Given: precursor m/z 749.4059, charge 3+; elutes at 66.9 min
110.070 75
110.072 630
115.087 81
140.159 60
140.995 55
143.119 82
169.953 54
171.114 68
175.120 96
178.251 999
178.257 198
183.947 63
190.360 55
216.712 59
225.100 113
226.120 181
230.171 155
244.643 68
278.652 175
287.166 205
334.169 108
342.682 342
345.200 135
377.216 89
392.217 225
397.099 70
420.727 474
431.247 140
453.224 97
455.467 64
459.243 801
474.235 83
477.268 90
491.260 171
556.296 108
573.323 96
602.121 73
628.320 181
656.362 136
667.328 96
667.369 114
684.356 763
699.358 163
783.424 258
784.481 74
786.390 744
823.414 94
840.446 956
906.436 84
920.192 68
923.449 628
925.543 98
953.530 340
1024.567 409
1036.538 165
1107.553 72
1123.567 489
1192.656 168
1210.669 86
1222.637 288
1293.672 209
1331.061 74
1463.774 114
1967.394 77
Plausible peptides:
- [TMT6plex]-DNPQVGLAVSLHSAHNTTR: confident, 99%
PTMs: a TMT 6/10/11-plex tag on the N-terminus
Molecular formula: C92[13C]4H157N30[15N]O31
Precursor mass error: +8.6 ppm
Matched intensity: 68%
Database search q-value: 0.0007
Protein match: Probable dual-specificity RNA methyltransferase RlmN (rlmN, B8FS78)
Observed mass: 2245.196 Da
Residues whose order the peaks leave open: none
Fragment matches: 110.072 (imm. H), 143.119 (int. GL-CO), 171.114 (int. GL), 175.120 (y1), 225.100 (int. HS), 226.120 (int. PQ), 230.171 (intact tag), 345.200 (b1), 377.216 (y3), 431.247 (a2), 453.224 (y8-H2O^2+), 459.243 (b2), 474.235 (y4-NH3), 491.260 (y4), 556.296 (b3), 628.320 (y5), 656.362 (a4), 667.328 (b4-NH3), 684.356 (b4), 699.358 (y6), 783.424 (b5), 786.390 (y7), 823.414 (b6-NH3), 840.446 (b6), 923.449 (y8), 953.530 (b7), 1024.567 (b8), 1036.538 (y9), 1123.567 (y10), 1192.656 (b10-H2O), 1210.669 (b10), 1222.637 (y11), 1293.672 (y12), 1463.774 (y14)

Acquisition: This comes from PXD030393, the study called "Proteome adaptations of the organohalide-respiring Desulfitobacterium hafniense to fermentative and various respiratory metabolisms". The analysed material came from Desulfitobacterium hafniense DCB-2. Sample conditions: strain: DCB-2; material: cells; extract: OFF-Gel peptide fraction; fraction: 10. The digestion used trypsin. The instrument in this experiment was Orbitrap Fusion Lumos; ions were fragmented by HCD.